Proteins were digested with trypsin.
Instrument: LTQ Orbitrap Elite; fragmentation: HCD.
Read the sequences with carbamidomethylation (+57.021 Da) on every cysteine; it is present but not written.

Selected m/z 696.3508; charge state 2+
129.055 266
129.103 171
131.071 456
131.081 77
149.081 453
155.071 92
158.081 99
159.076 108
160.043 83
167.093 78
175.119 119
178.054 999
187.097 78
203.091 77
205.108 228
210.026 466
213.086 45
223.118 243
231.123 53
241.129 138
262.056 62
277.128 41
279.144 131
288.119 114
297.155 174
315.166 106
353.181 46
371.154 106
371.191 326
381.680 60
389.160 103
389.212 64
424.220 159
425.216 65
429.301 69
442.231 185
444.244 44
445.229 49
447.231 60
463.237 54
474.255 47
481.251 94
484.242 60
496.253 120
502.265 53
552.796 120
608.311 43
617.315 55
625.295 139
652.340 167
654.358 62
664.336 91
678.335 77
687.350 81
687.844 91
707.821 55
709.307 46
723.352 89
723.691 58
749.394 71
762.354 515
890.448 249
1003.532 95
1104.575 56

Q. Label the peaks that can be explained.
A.
762.35  y6
890.45  y7
625.30  y5
496.25  y4
552.80  y9^2
175.12  y1
288.12  b3
159.08  b2
371.15  b4-H2O
1003.53  y8
687.84  prec-NH3^2
687.35  prec-H2O^2
131.08  a2
749.39  b7-H2O
425.22  y3
484.24  b9^2
381.68  y6^2
1104.58  y9
617.32  y10^2
502.27  y8^2
608.31  y10-H2O^2

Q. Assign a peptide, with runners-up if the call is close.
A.
1. SAETLKHEASYR [near certain]